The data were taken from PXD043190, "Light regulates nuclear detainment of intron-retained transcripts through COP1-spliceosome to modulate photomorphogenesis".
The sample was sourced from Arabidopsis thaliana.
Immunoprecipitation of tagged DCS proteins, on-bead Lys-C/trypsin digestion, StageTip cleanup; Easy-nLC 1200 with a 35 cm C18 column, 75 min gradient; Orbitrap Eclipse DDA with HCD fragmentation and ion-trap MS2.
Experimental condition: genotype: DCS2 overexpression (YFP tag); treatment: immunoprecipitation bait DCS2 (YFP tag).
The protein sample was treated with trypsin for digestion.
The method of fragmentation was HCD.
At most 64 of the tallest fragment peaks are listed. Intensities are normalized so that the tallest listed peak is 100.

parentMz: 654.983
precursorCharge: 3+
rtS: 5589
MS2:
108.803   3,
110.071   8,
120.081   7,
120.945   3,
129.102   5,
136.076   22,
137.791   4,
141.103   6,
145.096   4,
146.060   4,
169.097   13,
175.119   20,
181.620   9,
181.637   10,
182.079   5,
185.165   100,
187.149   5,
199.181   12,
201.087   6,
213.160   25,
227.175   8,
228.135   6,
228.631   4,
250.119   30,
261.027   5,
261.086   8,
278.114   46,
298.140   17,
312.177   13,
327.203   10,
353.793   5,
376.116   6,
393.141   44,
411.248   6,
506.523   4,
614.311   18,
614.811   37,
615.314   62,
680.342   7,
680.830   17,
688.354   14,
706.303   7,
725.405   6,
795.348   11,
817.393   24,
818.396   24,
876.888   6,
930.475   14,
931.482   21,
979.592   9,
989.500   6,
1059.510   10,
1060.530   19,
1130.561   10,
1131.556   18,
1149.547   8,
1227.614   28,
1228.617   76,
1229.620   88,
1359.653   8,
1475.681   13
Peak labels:
ion	m/z
imm. H	110.07
imm. Y	136.08
y1	175.12
a2	185.17
b2	213.16
int. PAE	298.14
y2	312.18
b3	327.20
int. NYD	393.14
y3	411.25
y10²⁺	614.31
y5	688.35
y6	817.39
y6 iso1	818.40
y7	930.48
y8	1059.51
y9	1130.56
y10	1227.61
Rank 1: VINYDMPAEIENYVHR
ID confidence: 99%
PTMs: none
Elemental formula: C87H131N23O27S
Calculated mass: 1961.9305 Da
Bond coverage: 11 of 15
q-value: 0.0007
Residues whose order the peaks leave open: V1-I2, Y4-M6, N12-Y13